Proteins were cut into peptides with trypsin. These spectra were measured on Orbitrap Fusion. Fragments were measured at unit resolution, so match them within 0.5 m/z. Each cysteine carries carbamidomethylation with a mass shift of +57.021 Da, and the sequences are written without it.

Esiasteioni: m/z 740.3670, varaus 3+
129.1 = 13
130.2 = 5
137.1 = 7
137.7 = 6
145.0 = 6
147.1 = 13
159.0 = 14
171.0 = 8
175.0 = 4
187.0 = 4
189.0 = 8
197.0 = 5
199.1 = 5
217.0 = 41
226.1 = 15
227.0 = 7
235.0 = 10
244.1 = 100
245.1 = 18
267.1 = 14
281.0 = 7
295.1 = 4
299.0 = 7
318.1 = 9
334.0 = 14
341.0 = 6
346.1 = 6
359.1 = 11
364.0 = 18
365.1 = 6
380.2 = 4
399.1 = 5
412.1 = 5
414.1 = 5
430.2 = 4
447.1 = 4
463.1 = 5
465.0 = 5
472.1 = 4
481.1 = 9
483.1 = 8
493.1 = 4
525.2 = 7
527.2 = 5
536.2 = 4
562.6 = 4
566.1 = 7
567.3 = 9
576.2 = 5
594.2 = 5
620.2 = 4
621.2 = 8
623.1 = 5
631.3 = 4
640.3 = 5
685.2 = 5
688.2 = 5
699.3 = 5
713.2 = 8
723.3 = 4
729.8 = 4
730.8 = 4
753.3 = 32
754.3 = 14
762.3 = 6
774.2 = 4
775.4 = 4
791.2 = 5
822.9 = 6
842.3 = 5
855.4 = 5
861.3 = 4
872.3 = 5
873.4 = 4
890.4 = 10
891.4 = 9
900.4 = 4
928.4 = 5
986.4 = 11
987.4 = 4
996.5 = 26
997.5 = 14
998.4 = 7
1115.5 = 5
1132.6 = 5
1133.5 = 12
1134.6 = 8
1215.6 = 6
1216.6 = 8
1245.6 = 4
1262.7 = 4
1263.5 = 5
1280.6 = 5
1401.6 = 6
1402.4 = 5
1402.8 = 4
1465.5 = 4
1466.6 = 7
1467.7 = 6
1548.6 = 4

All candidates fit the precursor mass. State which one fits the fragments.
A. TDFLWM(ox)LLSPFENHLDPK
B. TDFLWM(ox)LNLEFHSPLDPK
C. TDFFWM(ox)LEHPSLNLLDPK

Best fit: C

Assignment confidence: 0.98
Peaks accounted for: y1 +K 147.1; y2 +P 244.1; y3 +D 359.1; y4 +L 472.1; y6 +NL 699.3; y9 +PSL 996.5; y10 +H 1133.5; y11 +E 1262.7; y15^2 928.4; b2 +TD 217.0; b3 +F 364.0; y1-18 129.1; y2-18 226.1; y11-17 1245.6; b3-18 346.1; b4-18 493.1; a2 189.0; a4 483.1; y10^2 or y5-18 567.3; y13-18^2 or y13-17^2 753.3; imm(W) 159.0; b3 M+1 365.1; y9 M+1 997.5; y10 M+1 1134.6